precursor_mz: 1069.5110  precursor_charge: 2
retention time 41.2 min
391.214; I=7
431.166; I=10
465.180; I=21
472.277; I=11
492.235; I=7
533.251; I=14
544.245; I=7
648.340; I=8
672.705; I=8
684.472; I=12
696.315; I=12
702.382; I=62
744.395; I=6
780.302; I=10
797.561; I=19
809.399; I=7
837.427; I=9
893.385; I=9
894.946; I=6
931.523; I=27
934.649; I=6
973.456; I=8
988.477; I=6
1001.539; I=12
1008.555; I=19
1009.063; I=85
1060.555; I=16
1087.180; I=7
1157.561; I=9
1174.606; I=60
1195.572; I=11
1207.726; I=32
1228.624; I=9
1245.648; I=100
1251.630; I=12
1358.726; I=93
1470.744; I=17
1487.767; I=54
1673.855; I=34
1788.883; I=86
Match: YWDWELANETKPLWMR [0.99]
PTMs: none
Monoisotopic mass: 2137.0091 Da
Intensity explained: 68%
Backbone bonds with an ion: 10 of 15
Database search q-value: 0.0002
Explained peaks:
mz,ion
1245.648,y10
1358.726,y11
1788.883,y14
702.382,y5
1174.606,y9
1487.767,y12
1673.855,y13
931.523,y7
465.180,b3
1470.744,y12-NH3
1060.555,y8
780.302,b5
1228.624,y10-NH3
837.427,y13++
893.385,b6
973.456,b15-H2O++
544.245,internal DWEL
492.235,y3
744.395,y12++
894.946,y14++

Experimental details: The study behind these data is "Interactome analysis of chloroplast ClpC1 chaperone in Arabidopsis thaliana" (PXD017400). Sample species: Arabidopsis thaliana. Experimental condition: material: rosette leaf, StrepTactin affinity eluate. Proteins were cut into peptides with trypsin. The instrument was Q Exactive.